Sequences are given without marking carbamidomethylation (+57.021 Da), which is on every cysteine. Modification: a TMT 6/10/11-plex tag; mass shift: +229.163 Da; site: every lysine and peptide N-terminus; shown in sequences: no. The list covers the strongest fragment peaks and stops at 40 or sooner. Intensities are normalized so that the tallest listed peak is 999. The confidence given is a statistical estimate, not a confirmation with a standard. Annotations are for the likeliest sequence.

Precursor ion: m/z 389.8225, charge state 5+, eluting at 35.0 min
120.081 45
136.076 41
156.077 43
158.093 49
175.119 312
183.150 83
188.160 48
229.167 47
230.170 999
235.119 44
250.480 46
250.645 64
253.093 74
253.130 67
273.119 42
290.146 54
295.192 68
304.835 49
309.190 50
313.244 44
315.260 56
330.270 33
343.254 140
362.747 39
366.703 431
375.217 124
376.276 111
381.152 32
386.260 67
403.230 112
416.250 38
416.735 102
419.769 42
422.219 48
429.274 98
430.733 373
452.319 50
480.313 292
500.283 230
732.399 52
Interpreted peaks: 158.093 is y(1)-NH3, 175.119 is y(1), 230.170 is cleaved tag, 250.645 is y(4)^2+, 253.093 is internal HD, 273.119 is y(2)-NH3, 290.146 is y(2), 309.190 is b(3)^2+, 315.260 is a(1), 343.254 is b(1), 366.703 is b(4)^2+, 381.152 is internal HDQ, 403.230 is y(3), 422.219 is b(5)-NH3^2+, 429.274 is y(5)^2+, 430.733 is b(5)^2+, 452.319 is a(2), 480.313 is b(2), 500.283 is y(4), 732.399 is b(4)
Hits:
1. IHHDQPMKPLDR - 0.99
Modifications: only the fixed ones
Formula: C80[13C]8H143N23[15N]2O22S
Calculated mass: 1944.0769 Da
Precursor mass error: -0.4 ppm
Intensity explained: 75%
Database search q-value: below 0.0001
Precursor neutral mass: 1944.076 Da
Order not shown by the fragments: P6-M7

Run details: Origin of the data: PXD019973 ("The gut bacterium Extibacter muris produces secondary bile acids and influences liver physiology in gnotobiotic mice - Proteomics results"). The sample material stems from Mus musculus. Experimental condition: material: liver. Proteolytic enzyme: trypsin. Data were collected on Q Exactive HF.